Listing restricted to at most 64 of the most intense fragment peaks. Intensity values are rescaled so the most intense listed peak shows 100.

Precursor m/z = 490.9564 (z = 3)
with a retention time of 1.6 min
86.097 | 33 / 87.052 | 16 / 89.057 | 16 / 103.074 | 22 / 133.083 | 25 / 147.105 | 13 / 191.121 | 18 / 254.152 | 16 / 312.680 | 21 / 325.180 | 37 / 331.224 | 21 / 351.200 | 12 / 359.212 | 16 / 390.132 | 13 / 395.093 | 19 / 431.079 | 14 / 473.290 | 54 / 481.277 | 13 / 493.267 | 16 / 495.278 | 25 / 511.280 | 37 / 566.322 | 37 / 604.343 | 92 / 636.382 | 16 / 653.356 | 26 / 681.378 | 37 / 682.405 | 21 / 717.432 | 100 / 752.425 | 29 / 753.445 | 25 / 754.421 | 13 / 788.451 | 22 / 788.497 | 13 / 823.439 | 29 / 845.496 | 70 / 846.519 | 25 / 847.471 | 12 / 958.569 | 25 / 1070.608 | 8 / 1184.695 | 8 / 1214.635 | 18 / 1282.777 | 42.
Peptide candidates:
#1 VSPTQLGAILC(+57.02)ALK (prob. 0.90)
Modifications: carbamidomethylation on C11 | Elemental formula: C65H115N17O19S | Precursor error: +13.4 ppm | Backbone bonds with an ion: 6 of 13 | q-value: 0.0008 | Protein match: Anthranilate phosphoribosyltransferase (trpD, A0AB74KKE4) | Residues: 31-44 | Protein's organism: Helicobacter pylori
Interpreted peaks: 86.097 -> immonium L/I, 331.224 -> y3, 359.212 -> y6^2, 604.343 -> y5, 717.432 -> y6, 754.421 -> b8, 788.451 -> y7, 845.496 -> y8, 958.569 -> y9

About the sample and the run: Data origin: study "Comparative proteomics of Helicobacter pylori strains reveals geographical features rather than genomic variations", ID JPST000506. Recorded for this sample: organism: Helicobacter pylori. Proteins were proteolysed with trypsin.